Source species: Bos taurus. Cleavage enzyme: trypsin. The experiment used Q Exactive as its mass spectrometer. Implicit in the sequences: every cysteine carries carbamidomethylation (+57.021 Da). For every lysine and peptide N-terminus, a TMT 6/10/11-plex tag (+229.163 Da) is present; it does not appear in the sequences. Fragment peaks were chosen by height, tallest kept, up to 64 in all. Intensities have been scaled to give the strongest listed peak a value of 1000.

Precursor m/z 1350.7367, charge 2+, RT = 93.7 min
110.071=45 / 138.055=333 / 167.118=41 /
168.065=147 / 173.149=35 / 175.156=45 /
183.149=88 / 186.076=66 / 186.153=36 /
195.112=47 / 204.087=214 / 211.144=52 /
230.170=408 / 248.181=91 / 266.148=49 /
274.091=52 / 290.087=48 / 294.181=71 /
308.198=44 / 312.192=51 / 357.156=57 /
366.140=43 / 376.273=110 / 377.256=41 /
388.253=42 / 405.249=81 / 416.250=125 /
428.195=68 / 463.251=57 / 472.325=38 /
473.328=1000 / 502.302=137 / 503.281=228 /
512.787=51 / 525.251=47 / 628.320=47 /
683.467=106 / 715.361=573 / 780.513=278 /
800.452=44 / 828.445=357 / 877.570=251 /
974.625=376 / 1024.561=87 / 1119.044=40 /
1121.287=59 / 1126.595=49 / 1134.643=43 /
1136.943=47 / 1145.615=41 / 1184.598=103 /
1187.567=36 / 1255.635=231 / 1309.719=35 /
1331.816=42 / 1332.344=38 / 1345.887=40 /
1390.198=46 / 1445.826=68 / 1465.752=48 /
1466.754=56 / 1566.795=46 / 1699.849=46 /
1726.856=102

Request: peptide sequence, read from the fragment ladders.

Neutral precursor mass: 2699.459 Da, from m/z 1350.7367 at charge 2+.

Here is the y series, read from the C-terminus and starting from water plus a proton (19.018):
y1 376.273: +357.255 = K(+229.16)
y2 473.328: +97.055 = P
y4 683.467: +210.139 = possibly L/I + P (order not shown)
y5 780.513: +97.046 = P
y6 877.570: +97.057 = P
y7 974.625: +97.055 = P
y8 1134.643: +160.018 = C(+57.02)
y ion 1445.826: +311.183 = an unresolved gap
Subtracting the last y ion from MH+: 1254.64 = an unresolved gap

b ladder, read from the N-terminal end, beginning with a proton (1.007):
b1 416.250: +415.243 = W with the terminal +229.16
b2 503.281: +87.031 = S
b4 715.361: +212.080 = possibly D + P (order not shown)
b5 828.445: +113.084 = L/I
b7 1024.561: +196.116 = possibly P + V (order not shown)
b8 1184.598: +160.037 = C(+57.02)
b9 1255.635: +71.037 = A
b11 1465.752: +210.117 = possibly L/I + P (order not shown)
b12 1566.795: +101.043 = T

What the steps support is WS{212.080}L{196.116}CA{210.117}TCPPP{210.139}PK; they leave the rest open. L stands for leucine or isoleucine, which have the same mass.

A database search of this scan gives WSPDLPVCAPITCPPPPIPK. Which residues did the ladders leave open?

PD weighs 212.080, for the gap of 212.080.
PV weighs 196.121, for the gap of 196.116.
PI weighs 210.137, for the gap of 210.117.
PI weighs 210.137, for the gap of 210.139.
Peptide mass: 2699.458 Da (calculated).

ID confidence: 0.99
Fragment ions: y1 +K (376.273), y2 +P (473.328), y4 +PI (683.467), y5 +P (780.513), y6 +P (877.570), y7 +P (974.625), y8 +C (1134.643), y11 +PIT (1445.826), b1 +W (416.250), b2 +S (503.281), b4 +PD (715.361), b5 +L (828.445), b7 +PV (1024.561), b8 +C (1184.598), b9 +A (1255.635), b11 +PI (1465.752), b12 +T (1566.795), b13 +C (1726.856), a1 (388.253), a5 (800.452), int. PP-CO (167.118), int. LP-CO (183.149), int. PP (195.112), int. LP (211.144), int. PIT-H2O (294.181), int. PPI (308.198), int. PIT (312.192), int. PVC (357.156), int. PPPI (405.249), int. PVCA (428.195), int. PPPPI (502.302), int. PVCAP (525.251), whole tag (230.170), b11 iso1 (1466.754)